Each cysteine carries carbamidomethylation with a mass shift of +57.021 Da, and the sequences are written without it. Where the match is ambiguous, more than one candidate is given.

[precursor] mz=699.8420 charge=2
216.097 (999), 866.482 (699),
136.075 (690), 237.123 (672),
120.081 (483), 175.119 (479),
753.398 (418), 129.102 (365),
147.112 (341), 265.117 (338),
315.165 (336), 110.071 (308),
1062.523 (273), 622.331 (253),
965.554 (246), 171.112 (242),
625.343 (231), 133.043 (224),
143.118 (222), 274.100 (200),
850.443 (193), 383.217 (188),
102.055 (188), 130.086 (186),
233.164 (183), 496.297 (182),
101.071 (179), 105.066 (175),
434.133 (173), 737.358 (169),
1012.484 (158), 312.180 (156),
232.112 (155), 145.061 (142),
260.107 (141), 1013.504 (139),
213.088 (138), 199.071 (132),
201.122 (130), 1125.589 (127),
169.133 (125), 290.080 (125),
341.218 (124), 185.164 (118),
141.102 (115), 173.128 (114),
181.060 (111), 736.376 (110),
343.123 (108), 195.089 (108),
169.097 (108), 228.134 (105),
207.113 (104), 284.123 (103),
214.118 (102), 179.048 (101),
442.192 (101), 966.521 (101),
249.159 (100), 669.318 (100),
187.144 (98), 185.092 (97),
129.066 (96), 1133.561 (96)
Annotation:
ion	m/z
Q immonium	101.071
E immonium	102.055
H immonium	110.071
C(cam) immonium	133.043
b2+	145.061
y1+	175.119
b3+	274.100
y2+	312.180
internal VLQ	341.218
y3+	383.217
b4+	434.133
y4+	496.297
y5+	625.343
y6-NH3+	736.376
y6+	753.398
y7+	866.482
y8+	965.554
y9+	1125.589
Peptide matches:
  SGECVLQELAHR [0.99]
Modified residues: only the fixed ones
Precursor mass error: -1.9 ppm
Cleavages seen: 10 of 11
Observed mass: 1397.669 Da

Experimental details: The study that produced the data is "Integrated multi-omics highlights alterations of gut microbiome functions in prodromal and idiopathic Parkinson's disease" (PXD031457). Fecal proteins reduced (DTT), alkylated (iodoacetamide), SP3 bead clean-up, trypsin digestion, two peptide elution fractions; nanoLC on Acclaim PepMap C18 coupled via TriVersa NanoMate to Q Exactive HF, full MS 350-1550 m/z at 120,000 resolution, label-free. Enzyme used for proteolysis: trypsin. The data come from Q Exactive HF.